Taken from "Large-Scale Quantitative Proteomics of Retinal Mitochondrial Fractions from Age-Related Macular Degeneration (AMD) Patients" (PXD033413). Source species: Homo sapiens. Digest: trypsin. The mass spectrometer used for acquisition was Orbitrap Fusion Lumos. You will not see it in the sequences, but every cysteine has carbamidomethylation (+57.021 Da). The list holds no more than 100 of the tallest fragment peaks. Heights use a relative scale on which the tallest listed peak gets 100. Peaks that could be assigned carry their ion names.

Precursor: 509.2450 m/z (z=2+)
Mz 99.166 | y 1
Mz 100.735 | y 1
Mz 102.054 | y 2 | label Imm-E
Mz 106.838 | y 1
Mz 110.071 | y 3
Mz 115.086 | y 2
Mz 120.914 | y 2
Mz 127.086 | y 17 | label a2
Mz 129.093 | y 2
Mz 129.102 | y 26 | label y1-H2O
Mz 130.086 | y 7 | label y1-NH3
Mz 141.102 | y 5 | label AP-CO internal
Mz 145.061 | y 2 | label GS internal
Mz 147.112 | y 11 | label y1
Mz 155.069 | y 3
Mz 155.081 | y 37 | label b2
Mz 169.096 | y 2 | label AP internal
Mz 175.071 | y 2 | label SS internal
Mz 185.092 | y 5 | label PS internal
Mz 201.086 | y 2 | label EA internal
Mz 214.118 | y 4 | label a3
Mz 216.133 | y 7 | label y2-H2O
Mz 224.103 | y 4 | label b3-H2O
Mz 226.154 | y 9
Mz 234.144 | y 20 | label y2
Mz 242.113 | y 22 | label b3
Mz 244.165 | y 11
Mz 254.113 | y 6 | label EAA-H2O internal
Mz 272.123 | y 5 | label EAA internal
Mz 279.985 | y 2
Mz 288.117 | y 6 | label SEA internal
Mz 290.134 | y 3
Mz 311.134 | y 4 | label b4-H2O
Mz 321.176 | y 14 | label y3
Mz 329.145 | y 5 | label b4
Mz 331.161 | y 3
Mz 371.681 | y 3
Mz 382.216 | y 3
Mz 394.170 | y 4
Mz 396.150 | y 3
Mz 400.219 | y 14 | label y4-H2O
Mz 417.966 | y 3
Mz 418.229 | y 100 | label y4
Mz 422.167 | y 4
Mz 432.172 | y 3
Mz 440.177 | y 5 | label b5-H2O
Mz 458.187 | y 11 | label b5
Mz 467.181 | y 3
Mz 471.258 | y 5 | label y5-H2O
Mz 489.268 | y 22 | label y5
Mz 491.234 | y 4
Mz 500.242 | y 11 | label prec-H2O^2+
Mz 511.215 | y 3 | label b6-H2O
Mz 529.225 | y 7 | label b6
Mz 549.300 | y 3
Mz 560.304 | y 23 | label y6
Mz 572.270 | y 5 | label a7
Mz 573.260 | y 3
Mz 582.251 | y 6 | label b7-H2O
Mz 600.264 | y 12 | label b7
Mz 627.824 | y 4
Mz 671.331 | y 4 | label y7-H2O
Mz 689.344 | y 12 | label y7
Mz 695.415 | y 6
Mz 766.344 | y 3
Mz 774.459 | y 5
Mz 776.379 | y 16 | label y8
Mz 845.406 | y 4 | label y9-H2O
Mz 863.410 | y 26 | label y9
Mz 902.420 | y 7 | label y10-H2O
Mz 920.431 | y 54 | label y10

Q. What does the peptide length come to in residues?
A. Peptide length = 11 residues.

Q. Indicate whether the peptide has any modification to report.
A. Nope.

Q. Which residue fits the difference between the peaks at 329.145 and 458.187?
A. Measured gap 129.042 versus residue mass 129.043: a match to glutamate (E).

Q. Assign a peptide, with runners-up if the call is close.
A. PGSSEAAPSSK - 99%

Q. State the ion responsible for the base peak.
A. The signal at m/z 418.229 is annotated y4: the last 4 residues (PSSK), charge 1+.

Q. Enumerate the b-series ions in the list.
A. b2, b3, b4, b5, b6 and b7.

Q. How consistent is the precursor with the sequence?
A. With a calculated m/z of 509.2460, the error comes to -2.0 ppm.